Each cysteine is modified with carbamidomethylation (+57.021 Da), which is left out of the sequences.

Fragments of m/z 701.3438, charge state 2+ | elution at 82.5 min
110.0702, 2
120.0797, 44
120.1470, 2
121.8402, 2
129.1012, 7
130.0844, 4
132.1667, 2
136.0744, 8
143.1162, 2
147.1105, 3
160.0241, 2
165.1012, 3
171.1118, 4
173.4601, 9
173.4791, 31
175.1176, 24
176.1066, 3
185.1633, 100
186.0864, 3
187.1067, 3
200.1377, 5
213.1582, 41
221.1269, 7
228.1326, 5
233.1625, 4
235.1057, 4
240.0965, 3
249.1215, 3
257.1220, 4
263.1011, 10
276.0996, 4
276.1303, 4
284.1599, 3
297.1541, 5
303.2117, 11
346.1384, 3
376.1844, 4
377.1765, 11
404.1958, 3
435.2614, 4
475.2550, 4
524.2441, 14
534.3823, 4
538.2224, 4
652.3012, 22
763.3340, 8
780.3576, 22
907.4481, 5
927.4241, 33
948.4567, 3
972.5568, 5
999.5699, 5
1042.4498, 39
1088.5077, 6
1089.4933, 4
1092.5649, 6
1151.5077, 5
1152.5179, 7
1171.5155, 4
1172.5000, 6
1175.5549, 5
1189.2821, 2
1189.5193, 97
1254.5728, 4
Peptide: VIFDFQQFSDR [0.99]
Mods: none | Formula: C65H92N16O19 | Calculated mass: 1400.6725 Da | Precursor error: +0.4 ppm | Intensity explained: 70% | Bond coverage: 8 of 10 | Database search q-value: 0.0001 | Protein match: Collagen alpha-6(VI) chain (H4Q32_017381, A0ABQ8LZM1) | Organism: Labeo rohita | Residues whose order the peaks leave open: V1-I2, S9-D10
Peak assignments: {"Imm-F": 120.0797, "y1": 175.1176, "a2": 185.1633, "b2": 213.1582, "int. FS": 235.1057, "int. QQ": 257.1220, "int. FD": 263.1011, "int. FQ": 276.1303, "int. IFD": 376.1844, "y3": 377.1765, "b4": 475.2550, "y4": 524.2441, "int. FDFQ": 538.2224, "y5": 652.3012, "y6-NH3": 763.3340, "y6": 780.3576, "y7": 927.4241, "y8": 1042.4498, "y9-H2O": 1171.5155, "y9-NH3": 1172.5000, "y9": 1189.5193}

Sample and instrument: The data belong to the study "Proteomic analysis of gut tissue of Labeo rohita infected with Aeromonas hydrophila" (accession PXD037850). Material from Labeo rohita was analysed. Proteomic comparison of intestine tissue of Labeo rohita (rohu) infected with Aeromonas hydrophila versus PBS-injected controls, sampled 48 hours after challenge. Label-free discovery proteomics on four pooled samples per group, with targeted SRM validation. The peptides result from digestion with trypsin. Setup: Orbitrap Fusion, HCD.